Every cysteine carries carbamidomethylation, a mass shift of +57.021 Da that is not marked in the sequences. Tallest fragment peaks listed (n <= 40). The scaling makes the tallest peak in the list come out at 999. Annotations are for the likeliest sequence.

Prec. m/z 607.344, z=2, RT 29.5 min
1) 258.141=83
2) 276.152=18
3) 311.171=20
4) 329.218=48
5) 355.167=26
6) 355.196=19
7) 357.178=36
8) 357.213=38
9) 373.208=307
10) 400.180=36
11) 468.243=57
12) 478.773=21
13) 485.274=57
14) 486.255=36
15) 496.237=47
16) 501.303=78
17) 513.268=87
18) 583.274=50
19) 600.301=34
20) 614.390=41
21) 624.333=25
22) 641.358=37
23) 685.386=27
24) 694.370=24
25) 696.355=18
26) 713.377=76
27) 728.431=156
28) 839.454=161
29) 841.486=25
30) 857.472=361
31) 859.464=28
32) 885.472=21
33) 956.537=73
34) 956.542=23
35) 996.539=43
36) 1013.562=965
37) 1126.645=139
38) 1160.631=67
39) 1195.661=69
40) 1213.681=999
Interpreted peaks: 258.141 = b(3), 276.152 = y(2), 329.218 = a(4), 355.196 = y(3)-H2O, 357.178 = ENL internal, 357.213 = b(4), 373.208 = y(3), 400.180 = GVEN internal, 468.243 = b(5)-H2O, 478.773 = y(8)++, 485.274 = ENLK internal, 486.255 = b(5), 501.303 = y(4), 583.274 = b(6)-NH3, 600.301 = b(6), 614.390 = y(5), 685.386 = a(7), 696.355 = b(7)-NH3, 713.377 = b(7), 728.431 = y(6), 839.454 = y(7)-H2O, 841.486 = b(8), 857.472 = y(7), 956.542 = y(8), 996.539 = y(9)-NH3, 1013.562 = y(9), 1126.645 = y(10), 1213.681 = precursor
Ranking:
1. SIGVENLKPEK (confidence 99%)
Modified residues: none; Calculated mass: 1212.6714 Da; Intensity explained: 88%; Backbone bonds with an ion: 9 of 10; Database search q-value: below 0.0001; Precursor neutral mass: 1212.673 Da; Order not shown by the fragments: E10-K11

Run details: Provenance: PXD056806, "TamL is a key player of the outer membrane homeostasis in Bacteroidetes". Species of origin: Flavobacterium johnsoniae. The sample: medium: CYE medium. Protease for the digest: trypsin. Instrument: timsTOF Pro.